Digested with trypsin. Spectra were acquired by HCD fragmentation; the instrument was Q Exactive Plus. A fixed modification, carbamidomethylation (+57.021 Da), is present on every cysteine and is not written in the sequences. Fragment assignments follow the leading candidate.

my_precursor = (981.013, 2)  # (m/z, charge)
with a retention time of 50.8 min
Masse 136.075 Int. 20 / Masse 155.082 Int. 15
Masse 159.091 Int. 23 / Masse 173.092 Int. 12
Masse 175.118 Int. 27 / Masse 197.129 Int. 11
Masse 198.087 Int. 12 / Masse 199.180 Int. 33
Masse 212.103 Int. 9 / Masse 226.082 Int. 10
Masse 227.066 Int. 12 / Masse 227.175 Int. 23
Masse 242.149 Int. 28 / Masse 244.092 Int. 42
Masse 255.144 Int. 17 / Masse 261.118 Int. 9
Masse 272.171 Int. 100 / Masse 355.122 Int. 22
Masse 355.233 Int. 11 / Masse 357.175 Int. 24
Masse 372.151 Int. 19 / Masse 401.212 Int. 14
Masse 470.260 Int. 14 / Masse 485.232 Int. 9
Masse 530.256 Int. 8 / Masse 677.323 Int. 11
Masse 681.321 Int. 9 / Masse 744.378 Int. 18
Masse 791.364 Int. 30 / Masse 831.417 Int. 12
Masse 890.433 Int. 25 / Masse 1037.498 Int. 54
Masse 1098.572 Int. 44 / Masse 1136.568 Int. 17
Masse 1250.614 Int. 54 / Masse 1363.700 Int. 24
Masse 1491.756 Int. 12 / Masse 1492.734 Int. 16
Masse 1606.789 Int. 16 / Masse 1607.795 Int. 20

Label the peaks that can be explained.
175.118  y1+
272.171  y2+
401.212  y3+
530.256  y4+
677.323  y5+
791.364  y6+
890.433  y7+
1037.498  y8+
1136.568  y9+
1250.614  y10+
1363.700  y11+
1491.756  y12+
1606.789  y13+
227.175  b2+
355.233  b3+
470.260  b4+
255.144  y2-NH3+
199.180  a2+
242.149  internal LQ
244.092  internal QD
357.175  internal LQD
372.151  internal QDQ
485.232  internal LQDQ
1607.795  y13+ isotope

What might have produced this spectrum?
1. ILQDQLNVFVNFEEPR: firm, 99%

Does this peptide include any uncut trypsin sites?
Zero.

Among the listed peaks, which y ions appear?
y1, y2, y3, y4, y5, y6, y7, y8, y9, y10, y11, y12 and y13.

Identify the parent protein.
DNA-directed RNA polymerase subunit alpha (rpoA, A0A9W6LTJ5, Methylocystis echinoides), residues 223 to 238; it is shared, with other genes numbering 1.